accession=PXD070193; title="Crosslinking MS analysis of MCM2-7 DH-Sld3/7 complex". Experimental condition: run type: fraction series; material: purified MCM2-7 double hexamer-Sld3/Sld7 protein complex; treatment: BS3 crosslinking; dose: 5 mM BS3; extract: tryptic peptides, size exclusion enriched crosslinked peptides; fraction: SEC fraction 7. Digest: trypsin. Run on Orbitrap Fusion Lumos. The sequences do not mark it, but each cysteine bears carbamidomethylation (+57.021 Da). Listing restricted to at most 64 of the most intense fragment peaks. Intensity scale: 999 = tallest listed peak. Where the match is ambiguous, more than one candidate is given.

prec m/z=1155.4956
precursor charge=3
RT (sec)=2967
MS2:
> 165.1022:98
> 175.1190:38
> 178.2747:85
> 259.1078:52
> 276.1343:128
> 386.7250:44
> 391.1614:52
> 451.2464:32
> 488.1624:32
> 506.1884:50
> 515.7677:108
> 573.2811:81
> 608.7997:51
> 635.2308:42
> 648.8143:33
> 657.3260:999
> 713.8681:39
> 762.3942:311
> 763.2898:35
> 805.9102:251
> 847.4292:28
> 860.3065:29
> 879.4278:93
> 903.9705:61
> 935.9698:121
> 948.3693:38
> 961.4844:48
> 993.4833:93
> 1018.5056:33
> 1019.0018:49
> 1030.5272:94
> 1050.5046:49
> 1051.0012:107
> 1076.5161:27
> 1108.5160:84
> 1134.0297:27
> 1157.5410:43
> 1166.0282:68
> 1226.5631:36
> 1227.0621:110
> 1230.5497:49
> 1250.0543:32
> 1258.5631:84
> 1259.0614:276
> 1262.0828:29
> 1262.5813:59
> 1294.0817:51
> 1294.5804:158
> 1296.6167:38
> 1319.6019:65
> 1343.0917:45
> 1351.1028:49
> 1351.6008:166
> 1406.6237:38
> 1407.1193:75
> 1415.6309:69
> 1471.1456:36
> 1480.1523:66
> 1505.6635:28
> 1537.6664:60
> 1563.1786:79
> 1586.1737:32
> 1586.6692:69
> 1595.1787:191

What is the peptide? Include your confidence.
{"FQDDEQNAGEDDN(deam)DIM(ox)SPLPADEEAELQRR": 0.95}

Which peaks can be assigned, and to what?
175.12 = y1 +R, 386.73 = y6 2+, 451.25 = y7 2+ +E, 1030.53 = y8 +E, 515.77 = y8 2+, 573.28 = y9 2+ +D, 608.80 = y10 2+ +A, 657.33 = y11 2+ +P, 713.87 = y12 2+ +L, 762.39 = y13 2+ +P, 805.91 = y14 2+ +S, 879.43 = y15 2+ +M(ox), 935.97 = y16 2+ +I, 993.48 = y17 2+ +D, 1051.00 = y18 2+ +N(deam), 1108.52 = y19 2+ +D, 1166.03 = y20 2+ +D, 1230.55 = y21 2+ +E, 1259.06 = y22 2+ +G, 1294.58 = y23 2+ +A, 1351.60 = y24 2+ +N, 1415.63 = y25 2+ +Q, 1480.15 = y26 2+ +E, 1537.67 = y27 2+ +D, 1595.18 = y28 2+ +D, 276.13 = b2 +FQ, 391.16 = b3 +D, 506.19 = b4 +D, 635.23 = b5 +E, 763.29 = b6 +Q, 948.37 = b8 +NA, 1296.62 = y11-NH3, 648.81 = y11-NH3 2+, 847.43 = y15-CH4SO 2+, 903.97 = y16-CH4SO 2+, 961.48 = y17-CH4SO 2+, 1019.00 = y18-CH4SO 2+, 1076.52 = y19-CH4SO 2+, 1134.03 = y20-CH4SO 2+, 1227.06 = y22-CH4SO 2+, 1250.05 = y22-H2O 2+, 1262.58 = y23-CH4SO 2+, 1319.60 = y24-CH4SO 2+, 1343.09 = y24-NH3 2+, 1406.62 = y25-H2O 2+, 1407.12 = y25-NH3 2+, 1471.15 = y26-H2O 2+, 1505.66 = y27-CH4SO 2+, 1563.18 = y28-CH4SO 2+, 1586.17 = y28-H2O 2+, 1586.67 = y28-NH3 2+, 259.11 = b2-NH3, 860.31 = b7-NH3, 488.16 = int QDDE

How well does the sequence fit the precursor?
A theoretical m/z of 1155.4937 puts the error at +1.6 ppm.

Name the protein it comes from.
DNA replication licensing factor MCM3 (MCM3, P24279), residues 808 to 837.

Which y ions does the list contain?
y1, y6, y7, y8, y9, y10, y11, y12, y13, y14, y15, y16, y17, y18, y19, y20, y21, y22, y23, y24, y25, y26, y27 and y28.

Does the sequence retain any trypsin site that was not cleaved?
The chain stayed uncut after R29, which makes 1.